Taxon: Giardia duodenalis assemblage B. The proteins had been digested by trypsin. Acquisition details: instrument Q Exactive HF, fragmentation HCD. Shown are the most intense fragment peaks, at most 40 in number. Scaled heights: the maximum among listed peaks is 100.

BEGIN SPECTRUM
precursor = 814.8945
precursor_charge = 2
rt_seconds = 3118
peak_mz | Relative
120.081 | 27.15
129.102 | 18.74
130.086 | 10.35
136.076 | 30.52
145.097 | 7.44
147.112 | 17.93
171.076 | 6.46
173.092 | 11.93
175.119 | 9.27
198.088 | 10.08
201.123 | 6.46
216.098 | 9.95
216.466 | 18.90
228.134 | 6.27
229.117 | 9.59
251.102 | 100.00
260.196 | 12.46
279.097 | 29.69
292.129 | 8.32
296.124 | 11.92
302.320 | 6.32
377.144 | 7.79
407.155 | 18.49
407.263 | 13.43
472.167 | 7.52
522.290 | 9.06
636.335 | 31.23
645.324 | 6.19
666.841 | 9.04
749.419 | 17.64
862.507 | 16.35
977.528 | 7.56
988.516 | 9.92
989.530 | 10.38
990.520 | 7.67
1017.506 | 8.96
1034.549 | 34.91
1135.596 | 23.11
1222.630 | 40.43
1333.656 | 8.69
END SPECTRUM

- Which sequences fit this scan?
  DYQSTGDLINDFLK (near certain)

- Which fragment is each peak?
  147.112: y1 +K | 260.196: y2 +L | 407.263: y3 +F | 522.290: y4 +D | 636.335: y5 +N | 749.419: y6 +I | 862.507: y7 +L | 977.528: y8 +D | 1034.549: y9 +G | 1135.596: y10 +T | 1222.630: y11 +S | 279.097: b2 +DY | 407.155: b3 +Q | 129.102: y1-H2O | 130.086: y1-NH3 | 1333.656: y12-NH3 | 666.841: y12-H2O^2 | 251.102: a2 | 198.088: internal QS-H2O | 201.123: internal DL-CO | 216.098: internal QS | 228.134: internal IN | 229.117: internal DL | 292.129: internal YQ | 377.144: internal NDF | 120.081: imm F | 136.076: imm Y

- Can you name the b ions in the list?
  b2 and b3.